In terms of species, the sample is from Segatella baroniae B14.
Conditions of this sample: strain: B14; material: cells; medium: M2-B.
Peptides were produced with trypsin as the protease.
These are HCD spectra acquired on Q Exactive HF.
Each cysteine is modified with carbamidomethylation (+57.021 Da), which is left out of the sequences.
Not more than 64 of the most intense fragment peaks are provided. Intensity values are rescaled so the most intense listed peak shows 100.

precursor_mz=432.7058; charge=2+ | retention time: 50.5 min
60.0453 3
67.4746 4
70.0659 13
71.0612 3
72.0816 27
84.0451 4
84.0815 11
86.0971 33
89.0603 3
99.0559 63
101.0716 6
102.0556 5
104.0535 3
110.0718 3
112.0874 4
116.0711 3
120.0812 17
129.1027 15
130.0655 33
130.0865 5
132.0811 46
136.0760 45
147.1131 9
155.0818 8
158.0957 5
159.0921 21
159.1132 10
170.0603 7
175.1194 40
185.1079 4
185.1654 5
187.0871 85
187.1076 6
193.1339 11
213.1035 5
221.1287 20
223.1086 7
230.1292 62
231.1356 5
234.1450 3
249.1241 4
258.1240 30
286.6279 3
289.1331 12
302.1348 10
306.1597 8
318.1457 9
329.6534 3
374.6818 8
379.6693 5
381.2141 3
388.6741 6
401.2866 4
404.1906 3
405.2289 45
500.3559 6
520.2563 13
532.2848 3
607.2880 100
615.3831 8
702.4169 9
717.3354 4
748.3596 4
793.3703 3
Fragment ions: 175.1194 (y1); 306.1597 (y2); 405.2289 (y3); 520.2563 (y4); 607.2880 (y5); 793.3703 (y6); 258.1240 (b2); 289.1331 (y2-NH3); 388.6741 (y6-NH3 2+); 230.1292 (a2); 302.1348 (SDV internal); 60.0453 (imm S); 72.0816 (imm V); 104.0535 (imm M); 112.0874 (imm R-NH3); 159.0921 (imm W)
Proposed peptide: AWSDVMR
Assignment confidence: 0.99
Modifications: none; Formula: C37H57N11O11S; Theoretical neutral mass: 863.3960 Da; Precursor error: +1.2 ppm; Intensity explained: 40%; Bonds covered: 6 of 6; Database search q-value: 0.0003; From protein: DUF6850 domain-containing protein (PBR_2885, D8DTC9); Location: 113-119; Organism: Segatella baroniae; Residues the ladder does not order: none
Likely co-fragmented peptide: YSDVLLR, 2+, precursor 433.24. Ions: 401.2866 (y3); 500.3559 (y4); 615.3831 (y5); 702.4169 (y6)